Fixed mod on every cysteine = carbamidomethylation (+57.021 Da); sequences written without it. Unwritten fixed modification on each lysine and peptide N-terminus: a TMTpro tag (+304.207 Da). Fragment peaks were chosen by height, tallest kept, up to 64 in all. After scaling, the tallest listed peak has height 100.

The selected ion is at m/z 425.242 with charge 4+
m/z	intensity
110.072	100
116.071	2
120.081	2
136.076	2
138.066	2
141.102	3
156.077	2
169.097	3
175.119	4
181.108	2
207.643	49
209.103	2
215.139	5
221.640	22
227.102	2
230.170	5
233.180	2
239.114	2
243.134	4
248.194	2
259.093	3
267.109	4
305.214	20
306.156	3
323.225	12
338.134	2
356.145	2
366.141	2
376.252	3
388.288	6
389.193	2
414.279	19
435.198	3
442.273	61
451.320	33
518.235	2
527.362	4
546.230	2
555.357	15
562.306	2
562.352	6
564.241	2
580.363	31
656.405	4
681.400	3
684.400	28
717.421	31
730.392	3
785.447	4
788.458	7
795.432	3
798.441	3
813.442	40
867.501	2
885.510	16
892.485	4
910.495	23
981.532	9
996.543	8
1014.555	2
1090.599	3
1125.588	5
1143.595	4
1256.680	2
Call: HLEEPAHEK [confident]
Modified residues: only the fixed ones
Formula: C63[13C]14H122N16[15N]4O22
Explained intensity: 82%
Bond coverage: 8 of 8
Organism: Python bivittatus
Interpreted peaks: 110.072: imm(H) | 141.102: int PA-CO | 169.097: int PA | 181.108: int AH-CO | 209.103: int AH | 215.139: int LE-CO | 221.640: b1²⁺ | 227.102: int EP | 239.114: int HE-CO | 243.134: int LE | 259.093: int EE | 267.109: int HE | 305.214: cleaved tag | 306.156: int PAH | 338.134: int EEP-H2O | 356.145: int EEP | 414.279: a1 | 435.198: int EPAH | 442.273: b1 | 451.320: y1 | 527.362: a2 | 555.357: b2 | 562.352: y2-H2O | 580.363: y2 | 656.405: a3 | 684.400: b3 | 717.421: y3 | 785.447: a4 | 788.458: y4 | 795.432: b4-H2O | 813.442: b4 | 867.501: y5-H2O | 885.510: y5 | 892.485: b5-H2O | 910.495: b5 | 981.532: b6 | 996.543: y6-H2O | 1014.555: y6 | 1125.588: y7-H2O | 1143.595: y7 | 1256.680: y8

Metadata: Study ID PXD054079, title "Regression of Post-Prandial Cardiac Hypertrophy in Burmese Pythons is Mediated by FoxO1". Species of origin: Python bivittatus. Digestion of the proteins employed trypsin. Spectra were acquired on Q Exactive HF-X. Fragment m/z values are singly charged equivalents where a charge could be assigned, and as recorded otherwise.